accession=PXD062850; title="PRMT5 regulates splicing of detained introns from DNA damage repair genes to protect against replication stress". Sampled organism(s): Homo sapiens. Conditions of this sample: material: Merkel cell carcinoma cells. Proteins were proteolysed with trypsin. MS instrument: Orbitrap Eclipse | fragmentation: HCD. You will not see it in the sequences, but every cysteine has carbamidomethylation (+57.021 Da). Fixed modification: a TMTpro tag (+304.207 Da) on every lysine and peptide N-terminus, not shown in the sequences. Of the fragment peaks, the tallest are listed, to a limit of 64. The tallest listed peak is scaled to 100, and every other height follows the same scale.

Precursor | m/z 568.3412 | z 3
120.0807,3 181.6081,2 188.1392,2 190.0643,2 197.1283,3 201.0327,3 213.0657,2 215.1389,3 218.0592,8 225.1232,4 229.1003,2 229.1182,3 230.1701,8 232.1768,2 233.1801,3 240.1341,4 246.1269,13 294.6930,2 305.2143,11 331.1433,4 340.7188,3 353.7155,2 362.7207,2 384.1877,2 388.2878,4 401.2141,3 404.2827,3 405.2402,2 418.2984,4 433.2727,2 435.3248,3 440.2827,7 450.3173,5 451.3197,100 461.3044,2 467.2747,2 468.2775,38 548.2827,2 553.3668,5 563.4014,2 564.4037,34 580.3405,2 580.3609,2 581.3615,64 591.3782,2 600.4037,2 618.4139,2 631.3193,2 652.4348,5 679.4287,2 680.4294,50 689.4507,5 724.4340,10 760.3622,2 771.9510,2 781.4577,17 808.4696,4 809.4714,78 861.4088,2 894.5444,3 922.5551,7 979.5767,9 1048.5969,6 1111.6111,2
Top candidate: YLVELGCIK, 99%
Backbone bonds with an ion: 8 of 8
Source protein: Importin subunit alpha-5 (KPNA1, P52294)
Species: Homo sapiens
Residues the ladder does not order: none
Labelled peaks:
120.0807,3(?) 181.6081,2(?) 188.1392,2(?) 190.0643,2(int GC-CO) 197.1283,3(?) 201.0327,3(?) 213.0657,2(?) 215.1389,3(?) 218.0592,8(int GC) 225.1232,4(?) 229.1003,2(?) 229.1182,3(int VE) 230.1701,8(?) 232.1768,2(?) 233.1801,3(?) 240.1341,4(?) 246.1269,13(?) 294.6930,2(?) 305.2143,11(cleaved tag) 331.1433,4(int LGC) 340.7188,3(?) 353.7155,2(?) 362.7207,2(y3^2) 384.1877,2(?) 388.2878,4(?) 401.2141,3(?) 404.2827,3(?) 405.2402,2(?) 418.2984,4(?) 433.2727,2(?) 435.3248,3(?) 440.2827,7(a1) 450.3173,5(?) 451.3197,100(y1) 461.3044,2(?) 467.2747,2(?) 468.2775,38(b1) 548.2827,2(?) 553.3668,5(a2) 563.4014,2(?) 564.4037,34(y2) 580.3405,2(?) 580.3609,2(?) 581.3615,64(b2) 591.3782,2(?) 600.4037,2(?) 618.4139,2(?) 631.3193,2(?) 652.4348,5(a3) 679.4287,2(?) 680.4294,50(b3) 689.4507,5(?) 724.4340,10(y3) 760.3622,2(?) 771.9510,2(?) 781.4577,17(y4) 808.4696,4(?) 809.4714,78(b4) 861.4088,2(?) 894.5444,3(y5) 922.5551,7(b5) 979.5767,9(b6) 1048.5969,6(?) 1111.6111,2(?)